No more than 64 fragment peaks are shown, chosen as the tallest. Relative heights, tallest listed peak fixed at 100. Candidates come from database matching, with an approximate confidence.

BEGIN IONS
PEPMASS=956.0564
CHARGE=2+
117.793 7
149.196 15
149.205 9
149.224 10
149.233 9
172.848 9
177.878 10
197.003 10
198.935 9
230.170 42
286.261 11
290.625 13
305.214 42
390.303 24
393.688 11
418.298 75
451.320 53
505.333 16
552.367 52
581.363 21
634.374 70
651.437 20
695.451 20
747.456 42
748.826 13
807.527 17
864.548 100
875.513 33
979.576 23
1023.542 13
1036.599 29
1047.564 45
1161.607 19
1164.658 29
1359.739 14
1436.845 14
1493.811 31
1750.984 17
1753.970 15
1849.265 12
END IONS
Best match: (+304.21)-ISELGAGN(+0.98)GGVVTK(+304.21), 99%
Mods: a TMTpro tag on the N-terminus, deamidation on N8 and a TMTpro tag on K14 | Molecular formula: C71[13C]14H145N17[15N]4O27 | Error: +0.7 ppm | Intensity explained: 72% | Cleavages seen: 12 of 13 | Source protein: Dual specificity mitogen-activated protein kinase kinase 2 (Map2k2, Q63932)
Matched peaks:
| m/z | ion |
|---|---|
| 305.214 | tag ion |
| 390.303 | a(1) |
| 418.298 | b(1) |
| 451.320 | y(1) |
| 505.333 | b(2) |
| 552.367 | y(2) |
| 634.374 | b(3) |
| 651.437 | y(3) |
| 747.456 | b(4) |
| 807.527 | y(5) |
| 864.548 | y(6) |
| 875.513 | b(6) |
| 979.576 | y(7) |
| 1036.599 | y(8) |
| 1047.564 | b(8) |
| 1161.607 | b(10) |
| 1164.658 | y(10) |
| 1359.739 | b(12) |
| 1493.811 | y(13) |

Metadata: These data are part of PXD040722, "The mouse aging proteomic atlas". Organism(s): Mus musculus. The sample: strain: C57BL/6J; genotype: wild type; mixed in run: ages 6, 15, 24 and 30 months. Cleavage enzyme: trypsin. Mass spectrometer: Orbitrap Fusion Lumos.